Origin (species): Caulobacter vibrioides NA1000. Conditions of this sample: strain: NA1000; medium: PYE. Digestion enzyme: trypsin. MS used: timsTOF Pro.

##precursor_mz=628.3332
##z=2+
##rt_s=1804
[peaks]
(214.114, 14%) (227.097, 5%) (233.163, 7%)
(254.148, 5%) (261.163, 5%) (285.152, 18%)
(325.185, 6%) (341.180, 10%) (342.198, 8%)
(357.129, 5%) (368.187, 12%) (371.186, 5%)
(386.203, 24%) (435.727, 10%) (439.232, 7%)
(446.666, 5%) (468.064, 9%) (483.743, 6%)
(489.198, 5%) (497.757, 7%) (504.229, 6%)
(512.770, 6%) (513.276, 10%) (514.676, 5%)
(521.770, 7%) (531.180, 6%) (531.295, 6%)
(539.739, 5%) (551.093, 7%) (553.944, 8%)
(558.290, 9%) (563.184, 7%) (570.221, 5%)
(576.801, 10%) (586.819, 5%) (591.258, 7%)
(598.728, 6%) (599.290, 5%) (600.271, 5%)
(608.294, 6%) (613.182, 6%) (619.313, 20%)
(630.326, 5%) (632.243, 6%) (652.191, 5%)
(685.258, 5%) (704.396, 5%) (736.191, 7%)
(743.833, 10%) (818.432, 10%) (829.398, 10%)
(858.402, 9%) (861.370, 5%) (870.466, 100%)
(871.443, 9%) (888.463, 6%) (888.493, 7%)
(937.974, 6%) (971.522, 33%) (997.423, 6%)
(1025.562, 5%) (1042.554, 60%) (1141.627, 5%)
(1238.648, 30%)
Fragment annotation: 531.30: y5; 870.47: y8; 971.52: y9; 1042.55: y10; 521.77: y10²⁺; 1141.63: y11; 285.15: b3; 386.20: b4; 513.28: y5-H2O; 512.77: y10-H2O²⁺; 368.19: b4-H2O
Hits:
#1 NVATPLEIDGAR 85%
Chemical formula: C53H90N16O19 | Share of listed intensity explained: 42% | Protein match: ABC transporter ATP-binding protein (CCNA_01835, A0A0H3CAF2) | Residues: 112-123 | Residues the ladder does not order: P5-E7, I8-R12